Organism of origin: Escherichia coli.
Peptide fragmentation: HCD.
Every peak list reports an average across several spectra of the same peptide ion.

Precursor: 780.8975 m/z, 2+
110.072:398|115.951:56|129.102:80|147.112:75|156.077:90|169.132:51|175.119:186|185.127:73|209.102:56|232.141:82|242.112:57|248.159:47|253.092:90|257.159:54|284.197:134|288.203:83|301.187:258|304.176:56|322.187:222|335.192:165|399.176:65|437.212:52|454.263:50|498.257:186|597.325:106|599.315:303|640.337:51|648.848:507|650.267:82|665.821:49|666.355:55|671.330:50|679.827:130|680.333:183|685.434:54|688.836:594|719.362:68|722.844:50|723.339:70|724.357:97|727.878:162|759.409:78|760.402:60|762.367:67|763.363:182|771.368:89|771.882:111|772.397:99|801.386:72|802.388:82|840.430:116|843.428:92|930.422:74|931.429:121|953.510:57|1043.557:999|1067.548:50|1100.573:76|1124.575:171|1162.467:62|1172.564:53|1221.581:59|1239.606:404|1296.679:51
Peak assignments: 110.072 [imm(H)], 175.119 [y1], 185.127 [b2], 288.203 [y2], 304.176 [b3-H2O], 322.187 [b3], 437.212 [b4], 679.827 [y12-H2O++], 680.333 [y12-NH3++], 688.836 [y12++], 724.357 [y13++], 771.882 [precursor-H2O++], 772.397 [precursor-H2O++ M+1], 840.430 [y7], 953.510 [y8], 1067.548 [y9], 1124.575 [y10], 1221.581 [y11-H2O], 1239.606 [y11]
Sequence: LAHN(deam)GNLTNAHELR
Match probability: 99%
Elemental formula: C65H105N23O22
Theoretical neutral mass: 1559.7805 Da
Backbone bonds with an ion: 9 of 13